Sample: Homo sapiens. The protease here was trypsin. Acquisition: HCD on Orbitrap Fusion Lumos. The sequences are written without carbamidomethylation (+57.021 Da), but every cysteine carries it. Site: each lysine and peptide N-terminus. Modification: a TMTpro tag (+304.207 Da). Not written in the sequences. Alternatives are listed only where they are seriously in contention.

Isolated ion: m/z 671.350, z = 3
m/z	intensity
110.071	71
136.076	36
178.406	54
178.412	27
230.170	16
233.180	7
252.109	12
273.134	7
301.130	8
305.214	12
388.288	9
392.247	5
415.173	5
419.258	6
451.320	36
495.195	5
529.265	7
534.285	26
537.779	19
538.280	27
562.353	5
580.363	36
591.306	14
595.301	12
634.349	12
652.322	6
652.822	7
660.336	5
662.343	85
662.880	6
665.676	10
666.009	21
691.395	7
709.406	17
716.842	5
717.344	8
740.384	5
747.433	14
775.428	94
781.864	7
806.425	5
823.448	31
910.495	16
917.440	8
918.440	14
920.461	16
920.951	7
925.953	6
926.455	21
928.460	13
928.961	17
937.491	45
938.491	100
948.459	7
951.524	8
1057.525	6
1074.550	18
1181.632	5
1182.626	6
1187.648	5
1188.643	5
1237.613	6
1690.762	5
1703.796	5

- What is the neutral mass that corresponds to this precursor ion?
  (m/z − 1.00728) × 3 = 2011.028 Da.

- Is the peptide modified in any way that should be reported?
  None to report.

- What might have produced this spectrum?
    NDGALYHNNEEK [0.99]

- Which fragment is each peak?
  938.49 [b6], 775.43 [b5], 662.34 [b4], 110.07 [immonium H], 937.49 [y5], 136.08 [immonium Y], 580.36 [y2], 451.32 [y1], 823.45 [y4], 538.28 [b7++], 534.29 [b2], 666.01 [precursor-NH3+++ M+1], 537.78 [y6++], 1074.55 [y6], 709.41 [y3], 920.46 [y5-NH3], 910.50 [a6], 747.43 [a5], 591.31 [b3], 305.21 [whole tag], 595.30 [b8++], 634.35 [a4], 252.11 [int. HN], 665.68 [precursor-NH3+++], 301.13 [int. YH], 273.13 [int. YH-CO], 691.40 [y3-H2O], 652.82 [b9++ M+1], 419.26 [b1], 1237.61 [y7], 652.32 [b9++], 562.35 [y2-H2O], 495.20 [int. HNNE], 806.43 [y4-NH3], 716.84 [b10++], 415.17 [int. YHN]

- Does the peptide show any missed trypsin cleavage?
  None were missed.